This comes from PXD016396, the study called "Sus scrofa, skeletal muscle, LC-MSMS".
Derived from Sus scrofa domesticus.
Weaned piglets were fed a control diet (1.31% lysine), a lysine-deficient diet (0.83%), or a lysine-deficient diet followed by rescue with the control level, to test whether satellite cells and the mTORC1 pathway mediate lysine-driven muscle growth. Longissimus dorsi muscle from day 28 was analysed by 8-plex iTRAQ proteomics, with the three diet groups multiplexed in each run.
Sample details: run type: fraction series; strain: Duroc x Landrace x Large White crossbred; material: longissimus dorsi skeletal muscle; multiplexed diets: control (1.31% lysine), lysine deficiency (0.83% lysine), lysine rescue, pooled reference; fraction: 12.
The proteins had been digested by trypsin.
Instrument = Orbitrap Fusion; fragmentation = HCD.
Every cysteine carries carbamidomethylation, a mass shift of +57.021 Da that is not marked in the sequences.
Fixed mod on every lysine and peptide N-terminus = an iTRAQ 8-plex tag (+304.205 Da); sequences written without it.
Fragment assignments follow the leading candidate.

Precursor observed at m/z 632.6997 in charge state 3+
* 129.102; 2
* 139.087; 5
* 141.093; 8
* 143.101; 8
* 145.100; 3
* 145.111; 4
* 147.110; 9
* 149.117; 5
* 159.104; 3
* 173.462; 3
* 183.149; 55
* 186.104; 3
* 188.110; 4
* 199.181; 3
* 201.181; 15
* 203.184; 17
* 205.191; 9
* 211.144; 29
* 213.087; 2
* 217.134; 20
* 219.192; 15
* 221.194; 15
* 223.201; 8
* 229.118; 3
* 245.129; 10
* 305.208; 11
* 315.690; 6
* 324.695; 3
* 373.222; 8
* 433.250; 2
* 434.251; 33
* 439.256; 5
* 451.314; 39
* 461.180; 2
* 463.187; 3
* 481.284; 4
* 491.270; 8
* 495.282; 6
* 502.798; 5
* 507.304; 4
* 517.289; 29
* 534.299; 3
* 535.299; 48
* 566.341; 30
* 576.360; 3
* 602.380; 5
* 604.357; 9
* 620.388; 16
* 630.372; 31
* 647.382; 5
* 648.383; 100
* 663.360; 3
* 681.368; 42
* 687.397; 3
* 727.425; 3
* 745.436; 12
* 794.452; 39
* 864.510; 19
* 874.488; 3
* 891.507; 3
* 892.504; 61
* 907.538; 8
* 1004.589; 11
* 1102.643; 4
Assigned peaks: 451.314 [y1]; 566.341 [y2]; 681.368 [y3]; 794.452 [y4]; 907.538 [y5]; 1004.589 [y6]; 502.798 [y6++]; 434.251 [b1]; 535.299 [b2]; 648.383 [b3]; 745.436 [b4]; 892.504 [b5]; 1102.643 [b7]; 663.360 [y3-H2O]; 517.289 [b2-H2O]; 630.372 [b3-H2O]; 727.425 [b4-H2O]; 874.488 [b5-H2O]; 507.304 [a2]; 620.388 [a3]; 864.510 [a5]; 183.149 [int LP-CO]; 211.144 [int LP]; 217.134 [int PF-CO]; 229.118 [int ID]; 245.129 [int PF]; 439.256 [int PIID]
Candidate peptides:
1. ETLPFPIIDDK, 99%
Modifications: only the fixed ones
Molecular formula: C74[13C]14H142N18[15N]2O25
Monoisotopic mass: 1895.0865 Da
Intensity explained: 75%
Cleavages seen: 10 of 10
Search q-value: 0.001
Precursor neutral mass: 1895.077 Da